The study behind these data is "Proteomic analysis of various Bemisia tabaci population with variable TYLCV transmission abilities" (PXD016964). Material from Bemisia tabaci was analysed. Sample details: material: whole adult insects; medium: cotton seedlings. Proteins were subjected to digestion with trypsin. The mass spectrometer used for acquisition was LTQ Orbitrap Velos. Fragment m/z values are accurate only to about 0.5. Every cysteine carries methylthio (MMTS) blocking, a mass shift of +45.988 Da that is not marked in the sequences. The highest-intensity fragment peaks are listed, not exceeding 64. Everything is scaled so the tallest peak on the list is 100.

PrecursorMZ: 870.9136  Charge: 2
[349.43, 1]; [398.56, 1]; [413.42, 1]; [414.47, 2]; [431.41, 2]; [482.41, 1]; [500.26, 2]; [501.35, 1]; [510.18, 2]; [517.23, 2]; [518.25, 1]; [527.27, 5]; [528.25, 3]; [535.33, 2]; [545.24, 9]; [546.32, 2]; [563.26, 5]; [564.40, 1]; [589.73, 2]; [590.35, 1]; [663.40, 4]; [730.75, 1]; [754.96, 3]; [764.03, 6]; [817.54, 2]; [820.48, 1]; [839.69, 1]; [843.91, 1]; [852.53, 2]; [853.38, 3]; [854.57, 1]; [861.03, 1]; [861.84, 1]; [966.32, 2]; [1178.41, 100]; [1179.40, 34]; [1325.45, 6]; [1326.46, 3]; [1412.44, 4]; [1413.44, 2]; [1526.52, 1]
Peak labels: 966.32 -> y8, 1178.41 -> y10, 1325.45 -> y11, 663.40 -> y11²⁺, 1412.44 -> y12, 764.03 -> y13²⁺, 563.26 -> b5, 754.96 -> y13-H2O²⁺, 545.24 -> b5-H2O, 535.33 -> a5, 564.40 -> b5 M+1, 1179.40 -> y10 M+1, 1326.46 -> y11 M+1, 1413.44 -> y12 M+1
Likeliest peptide: TLNSFPDCSLEELVK
ID confidence: near certain, 99%
Molecular formula: C75H121N17O26S2
Calculated mass: 1739.8110 Da
Backbone bonds with an ion: 5 of 14
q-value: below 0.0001
Protein: Proteasome subunit alpha type (BEMITA_LOCUS12030, A0A9P0F5X3)
Position in protein: 175-189
Organism: Bemisia tabaci
Precursor neutral mass: 1739.813 Da
Residues whose order the peaks leave open: T1-L2, P6-D7, C8-K15